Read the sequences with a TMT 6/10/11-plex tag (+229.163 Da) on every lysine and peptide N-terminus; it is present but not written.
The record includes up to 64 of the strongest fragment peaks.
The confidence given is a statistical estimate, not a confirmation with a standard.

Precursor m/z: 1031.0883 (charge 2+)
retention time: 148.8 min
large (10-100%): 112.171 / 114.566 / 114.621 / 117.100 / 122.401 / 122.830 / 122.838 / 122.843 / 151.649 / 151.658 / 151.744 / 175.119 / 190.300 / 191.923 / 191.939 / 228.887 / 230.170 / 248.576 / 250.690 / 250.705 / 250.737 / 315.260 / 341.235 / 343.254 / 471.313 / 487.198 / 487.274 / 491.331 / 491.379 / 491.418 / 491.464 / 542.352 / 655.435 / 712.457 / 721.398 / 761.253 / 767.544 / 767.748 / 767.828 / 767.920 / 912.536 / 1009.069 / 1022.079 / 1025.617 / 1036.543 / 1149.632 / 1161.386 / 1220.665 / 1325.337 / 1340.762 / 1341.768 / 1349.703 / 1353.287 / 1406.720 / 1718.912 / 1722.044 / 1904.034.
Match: LQAIGEALTVDAAYLQR, probability 0.99
Calculated monoisotopic mass: 2060.1469 Da | Precursor mass error: +7.3 ppm | Precursor neutral mass: 2060.162 Da | Residues whose order the peaks leave open: T9-D11, A12-Q16
Peak annotations:
y1+ 175.119
y6+ 721.398
y9+ 1036.543
y10+ 1149.632
y11+ 1220.665
y12+ 1349.703
y13+ 1406.720
y16+ 1718.912
b1+ 343.254
b2+ 471.313
b3+ 542.352
b4+ 655.435
b5+ 712.457
b7+ 912.536
b8+ 1025.617
b11+ 1340.762
a1+ 315.260
prec-H2O++ 1022.079
cleaved tag 230.170

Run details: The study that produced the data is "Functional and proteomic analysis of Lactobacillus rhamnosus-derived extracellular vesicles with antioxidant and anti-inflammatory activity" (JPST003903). The sample under study is from Lacticaseibacillus rhamnosus. The peptides result from digestion with trypsin. Peptide fragmentation: HCD.